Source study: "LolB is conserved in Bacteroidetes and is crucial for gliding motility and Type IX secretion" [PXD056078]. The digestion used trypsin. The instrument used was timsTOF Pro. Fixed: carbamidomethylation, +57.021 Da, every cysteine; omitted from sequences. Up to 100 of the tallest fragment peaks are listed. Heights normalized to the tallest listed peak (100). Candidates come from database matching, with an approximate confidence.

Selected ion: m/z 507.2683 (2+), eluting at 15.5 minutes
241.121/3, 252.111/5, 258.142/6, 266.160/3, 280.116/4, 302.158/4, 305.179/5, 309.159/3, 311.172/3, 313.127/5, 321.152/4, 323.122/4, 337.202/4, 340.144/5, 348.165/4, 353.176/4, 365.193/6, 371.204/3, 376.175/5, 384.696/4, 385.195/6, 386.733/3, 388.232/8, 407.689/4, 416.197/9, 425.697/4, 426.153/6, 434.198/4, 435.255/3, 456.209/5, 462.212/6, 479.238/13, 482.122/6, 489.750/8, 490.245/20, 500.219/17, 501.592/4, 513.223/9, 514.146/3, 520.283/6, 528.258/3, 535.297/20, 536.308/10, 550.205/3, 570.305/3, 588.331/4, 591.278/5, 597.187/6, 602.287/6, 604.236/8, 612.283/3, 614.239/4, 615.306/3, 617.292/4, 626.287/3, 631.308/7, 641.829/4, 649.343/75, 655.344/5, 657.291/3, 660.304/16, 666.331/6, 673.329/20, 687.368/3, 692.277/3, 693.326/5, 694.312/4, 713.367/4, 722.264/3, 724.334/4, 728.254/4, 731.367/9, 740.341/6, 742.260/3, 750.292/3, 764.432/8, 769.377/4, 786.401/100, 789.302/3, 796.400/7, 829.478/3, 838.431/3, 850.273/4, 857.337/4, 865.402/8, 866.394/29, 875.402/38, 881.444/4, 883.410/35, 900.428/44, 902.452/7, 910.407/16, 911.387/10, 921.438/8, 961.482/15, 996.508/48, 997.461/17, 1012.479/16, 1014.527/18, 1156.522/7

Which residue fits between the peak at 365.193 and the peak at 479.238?
The interval measures 114.045 and matches asparagine (N), residue mass 114.043.

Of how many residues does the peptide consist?
It has 8 residues.

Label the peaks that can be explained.
y3	388.232
y4	535.297
y5	649.343
y6	786.401
y7	900.428
b3	365.193
b4	479.238
b6	740.341
y3-NH3	371.204
y6-NH3	769.377
y6-NH3(2+)	385.195
y7-NH3	883.410
b3-NH3	348.165
b4-NH3	462.212
a3	337.202
internal-NHNF	513.223

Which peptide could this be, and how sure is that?
LNHNFNVR [confident]

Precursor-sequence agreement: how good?
Error in ppm: +1.8 (calculated m/z 507.2674).

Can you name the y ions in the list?
y3, y4, y5, y6 and y7.